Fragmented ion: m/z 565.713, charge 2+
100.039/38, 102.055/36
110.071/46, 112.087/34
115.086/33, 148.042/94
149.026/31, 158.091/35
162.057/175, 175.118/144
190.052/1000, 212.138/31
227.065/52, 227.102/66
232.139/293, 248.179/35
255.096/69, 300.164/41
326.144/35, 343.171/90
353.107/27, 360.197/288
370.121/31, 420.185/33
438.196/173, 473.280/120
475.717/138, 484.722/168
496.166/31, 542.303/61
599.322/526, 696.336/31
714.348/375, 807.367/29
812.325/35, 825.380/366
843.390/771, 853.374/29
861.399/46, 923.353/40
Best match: [+42.0106]-M[+15.9949]EDGS[+79.9663]IQGR
Conf.: 99%
PTMs: acetylation on the N-terminus, oxidation on M1 and phosphorylation on S5
Formula: C40H68N13O21PS
Share of listed intensity explained: 73%
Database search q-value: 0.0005
Measured neutral mass: 1129.411 Da
Residues whose order the peaks leave open: D3-S5
Fragment annotation:
175.118: y1 +R
232.139: y2 +G
360.197: y3 +Q
473.280: y4 +I
812.325: y7 +DGS[+79.9663]
190.052: b1 +[+42.0106]-M[+15.9949]
158.091: y1-NH3
343.171: y3-NH3
542.303: y5-H3PO4
599.322: y6-H3PO4
300.164: y6-H3PO4 2+
714.348: y7-H3PO4
843.390: y8-H3PO4
923.353: y8-H2O
255.096: b2-CH4SO
370.121: b3-CH4SO
162.057: a1
102.055: imm E
112.087: imm R-NH3

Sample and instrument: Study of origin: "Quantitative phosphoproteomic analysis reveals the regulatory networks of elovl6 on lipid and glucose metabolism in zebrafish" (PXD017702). Species sampled: Danio rerio. Sample conditions: material: liver; extract: IMAC phosphopeptide enrichment; tmt mix: wild type and elovl6 knockout livers. Digested with trypsin. The instrument in this experiment was Q Exactive Plus; ions were fragmented by HCD.